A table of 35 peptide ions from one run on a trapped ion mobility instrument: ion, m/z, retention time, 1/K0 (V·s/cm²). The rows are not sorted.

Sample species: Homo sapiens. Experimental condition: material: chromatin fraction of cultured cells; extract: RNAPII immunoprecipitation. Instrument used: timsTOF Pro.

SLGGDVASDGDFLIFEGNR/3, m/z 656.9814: 37.1 min, 1/K0 0.886
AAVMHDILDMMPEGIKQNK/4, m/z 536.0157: 31.7 min, 1/K0 0.831
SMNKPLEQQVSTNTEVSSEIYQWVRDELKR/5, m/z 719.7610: 40.4 min, 1/K0 0.930
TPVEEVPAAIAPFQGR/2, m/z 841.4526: 30.5 min, 1/K0 1.038
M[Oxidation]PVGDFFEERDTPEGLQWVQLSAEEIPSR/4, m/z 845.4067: 40.1 min, 1/K0 1.040
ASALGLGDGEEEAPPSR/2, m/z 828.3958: 18.8 min, 1/K0 1.013
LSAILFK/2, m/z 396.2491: 28.0 min, 1/K0 0.724
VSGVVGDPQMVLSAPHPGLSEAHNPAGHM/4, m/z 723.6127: 27.0 min, 1/K0 0.928
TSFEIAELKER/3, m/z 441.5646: 21.9 min, 1/K0 0.772
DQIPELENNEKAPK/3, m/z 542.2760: 15.9 min, 1/K0 0.851
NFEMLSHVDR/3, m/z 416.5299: 20.5 min, 1/K0 0.770
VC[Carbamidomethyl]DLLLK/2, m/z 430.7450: 22.3 min, 1/K0 0.801
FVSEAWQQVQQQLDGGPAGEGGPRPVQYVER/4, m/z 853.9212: 33.5 min, 1/K0 0.838
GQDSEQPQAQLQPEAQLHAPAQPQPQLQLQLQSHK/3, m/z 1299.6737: 25.9 min, 1/K0 1.117
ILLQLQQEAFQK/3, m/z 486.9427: 30.1 min, 1/K0 0.757
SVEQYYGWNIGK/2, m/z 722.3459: 27.1 min, 1/K0 0.958
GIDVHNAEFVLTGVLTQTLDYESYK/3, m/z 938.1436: 42.8 min, 1/K0 1.125
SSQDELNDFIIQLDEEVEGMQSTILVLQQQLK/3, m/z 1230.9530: 43.1 min, 1/K0 1.274
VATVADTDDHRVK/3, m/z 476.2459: 7.2 min, 1/K0 0.742
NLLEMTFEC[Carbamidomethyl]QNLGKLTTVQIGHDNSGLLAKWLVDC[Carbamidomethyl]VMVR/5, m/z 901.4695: 42.1 min, 1/K0 1.067
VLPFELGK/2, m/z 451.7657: 29.4 min, 1/K0 0.776
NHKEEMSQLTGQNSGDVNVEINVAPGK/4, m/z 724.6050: 21.1 min, 1/K0 0.952
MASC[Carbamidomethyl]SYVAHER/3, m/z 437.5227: 9.2 min, 1/K0 0.742
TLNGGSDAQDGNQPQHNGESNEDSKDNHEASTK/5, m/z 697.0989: 6.1 min, 1/K0 0.883
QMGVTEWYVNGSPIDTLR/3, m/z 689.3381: 35.3 min, 1/K0 0.919
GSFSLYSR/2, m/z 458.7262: 19.7 min, 1/K0 0.800
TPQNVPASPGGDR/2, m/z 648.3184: 9.9 min, 1/K0 0.865
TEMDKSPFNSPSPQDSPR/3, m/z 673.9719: 16.4 min, 1/K0 0.836
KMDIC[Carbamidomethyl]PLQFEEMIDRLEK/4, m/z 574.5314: 40.2 min, 1/K0 0.819
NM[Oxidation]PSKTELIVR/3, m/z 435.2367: 13.0 min, 1/K0 0.802
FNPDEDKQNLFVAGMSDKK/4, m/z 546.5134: 21.3 min, 1/K0 0.817
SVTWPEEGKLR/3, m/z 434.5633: 19.2 min, 1/K0 0.766
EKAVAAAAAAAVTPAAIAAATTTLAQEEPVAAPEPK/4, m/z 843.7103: 40.0 min, 1/K0 1.019
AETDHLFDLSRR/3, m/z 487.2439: 20.2 min, 1/K0 0.753
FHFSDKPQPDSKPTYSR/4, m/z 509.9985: 12.9 min, 1/K0 0.830